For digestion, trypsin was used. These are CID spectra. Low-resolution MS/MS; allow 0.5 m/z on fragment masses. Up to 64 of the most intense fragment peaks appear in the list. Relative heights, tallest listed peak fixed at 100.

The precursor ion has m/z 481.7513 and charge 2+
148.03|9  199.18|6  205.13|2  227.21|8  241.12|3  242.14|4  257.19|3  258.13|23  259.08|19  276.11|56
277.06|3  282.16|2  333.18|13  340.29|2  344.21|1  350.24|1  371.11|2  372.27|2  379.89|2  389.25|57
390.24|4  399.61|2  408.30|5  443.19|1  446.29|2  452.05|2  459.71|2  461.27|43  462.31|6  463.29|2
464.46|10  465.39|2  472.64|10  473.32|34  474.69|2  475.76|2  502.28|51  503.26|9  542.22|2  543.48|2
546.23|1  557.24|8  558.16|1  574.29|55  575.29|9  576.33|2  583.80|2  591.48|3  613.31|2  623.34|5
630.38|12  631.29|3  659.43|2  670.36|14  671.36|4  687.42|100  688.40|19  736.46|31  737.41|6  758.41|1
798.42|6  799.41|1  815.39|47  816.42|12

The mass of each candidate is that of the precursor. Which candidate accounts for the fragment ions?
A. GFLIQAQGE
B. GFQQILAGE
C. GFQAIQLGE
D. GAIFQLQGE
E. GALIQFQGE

Candidate B.

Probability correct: 99%
Assigned peaks:
mz,ion
148.03,y1
258.13,y3-H2O
276.11,y3
333.18,b3
389.25,y4
390.24,y4 M+1
461.27,b4
462.31,b4 M+1
472.64,precursor-H2O²⁺
502.28,y5
503.26,y5 M+1
557.24,b5-NH3
558.16,b5-NH3 M+1
574.29,b5
575.29,b5 M+1
613.31,y6-NH3
630.38,y6
631.29,y6 M+1
670.36,b6-NH3
671.36,b6-NH3 M+1
687.42,b6
688.40,b6 M+1
798.42,b8-NH3
799.41,b8-NH3 M+1
815.39,b8
816.42,b8 M+1